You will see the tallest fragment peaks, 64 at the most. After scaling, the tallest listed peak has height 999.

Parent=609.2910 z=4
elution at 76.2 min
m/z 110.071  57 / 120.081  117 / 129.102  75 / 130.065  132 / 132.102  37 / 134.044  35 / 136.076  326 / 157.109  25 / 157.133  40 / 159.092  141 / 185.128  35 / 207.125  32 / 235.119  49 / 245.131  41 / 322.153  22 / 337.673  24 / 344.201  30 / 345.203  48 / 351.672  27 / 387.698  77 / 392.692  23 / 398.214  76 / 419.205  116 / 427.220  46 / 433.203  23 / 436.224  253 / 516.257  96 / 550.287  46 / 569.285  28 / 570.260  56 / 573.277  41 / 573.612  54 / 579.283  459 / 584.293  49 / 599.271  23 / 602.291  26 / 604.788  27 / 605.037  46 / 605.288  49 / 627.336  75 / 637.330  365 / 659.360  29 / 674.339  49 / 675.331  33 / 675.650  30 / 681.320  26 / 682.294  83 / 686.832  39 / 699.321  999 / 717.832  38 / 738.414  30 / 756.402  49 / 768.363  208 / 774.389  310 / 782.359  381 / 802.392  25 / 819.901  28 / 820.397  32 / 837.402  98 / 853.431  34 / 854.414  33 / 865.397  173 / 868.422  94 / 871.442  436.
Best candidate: RGPSWDPFRDWYPHSRLFD 90%
Mods: none
Cleavages seen: 8 of 18
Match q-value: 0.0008
Source protein: Heat shock protein beta-1 (HSPB1, P04792)
Residues: 12-30
Organism: Homo sapiens
Ion assignments: H immonium 110.071; F immonium 120.081; y1 134.044; Y immonium 136.076; W immonium 159.092; internal PH-CO 207.125; internal PH 235.119; internal PHS 322.153; y6++ 387.698; b4 398.214; internal FRD 419.205; y7-H2O++ 427.220; y7++ 436.224; internal DPFR 516.257; y13+++ 579.283; b5 584.293; b10-NH3++ 599.271; parent-H2O++++ 604.788; parent-NH3++++ 605.037; parent-NH3++++ iso1 605.288; y5 637.330; b6-NH3 682.294; b6 699.321; y6 774.389; b12++ 782.359; y12++ 819.901; y12++ iso1 820.397; y7-H2O 853.431; y7-NH3 854.414; internal PFRDWY 865.397; y13++ 868.422; y7 871.442

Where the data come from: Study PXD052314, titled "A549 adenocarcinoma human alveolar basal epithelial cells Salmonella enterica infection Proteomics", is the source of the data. Organisms in this study: Escherichia coli and Homo sapiens. Sample conditions: strain: A549; material: cells. The spectra come from peptides that were not subjected to protease digestion. Mass spectrometer: Orbitrap Exploris 480. Fragmentation method: HCD.